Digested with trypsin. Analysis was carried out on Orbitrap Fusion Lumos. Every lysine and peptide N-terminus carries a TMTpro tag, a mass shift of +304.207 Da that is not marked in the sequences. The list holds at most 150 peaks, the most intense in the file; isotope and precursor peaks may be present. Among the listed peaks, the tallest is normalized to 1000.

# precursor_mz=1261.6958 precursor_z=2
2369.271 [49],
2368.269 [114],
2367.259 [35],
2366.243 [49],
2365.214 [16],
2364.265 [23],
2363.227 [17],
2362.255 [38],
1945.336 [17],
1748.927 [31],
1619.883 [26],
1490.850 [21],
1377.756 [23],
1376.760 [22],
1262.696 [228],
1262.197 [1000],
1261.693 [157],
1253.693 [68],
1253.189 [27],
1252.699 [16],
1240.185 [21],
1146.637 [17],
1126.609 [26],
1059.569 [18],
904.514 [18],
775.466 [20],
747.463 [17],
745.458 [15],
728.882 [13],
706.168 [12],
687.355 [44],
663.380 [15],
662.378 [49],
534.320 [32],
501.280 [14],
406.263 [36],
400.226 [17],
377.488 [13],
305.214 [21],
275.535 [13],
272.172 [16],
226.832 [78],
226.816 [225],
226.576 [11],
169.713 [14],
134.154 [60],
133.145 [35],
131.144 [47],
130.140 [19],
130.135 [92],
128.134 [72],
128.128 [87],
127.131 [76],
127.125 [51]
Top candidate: TQQIEELQKEWTQPR, firm
Precursor error: -0.6 ppm
Cleavages seen: 10 of 14
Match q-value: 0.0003
Precursor neutral mass: 2521.377 Da
Explained peaks: 1261.69 [p 2+] | 130.14 [tag reporter] | 128.13 [tag reporter] | 127.13 [tag reporter] | 128.13 [tag reporter] | 134.15 [tag reporter] | 127.13 [tag reporter] | 662.38 [b3] | 131.14 [tag reporter] | 687.36 [y5] | 406.26 [b1] | 133.15 [tag reporter] | 534.32 [b2] | 1377.76 [y8 13C] | 1376.76 [y8] | 305.21 [tag ion] | 775.47 [b4] | 130.14 [tag reporter] | 904.51 [b5] | 1146.64 [b7] | 400.23 [y3] | 1252.70 [p-H2O 2+] | 272.17 [y2] | 663.38 [b3 13C] | 501.28 [y4]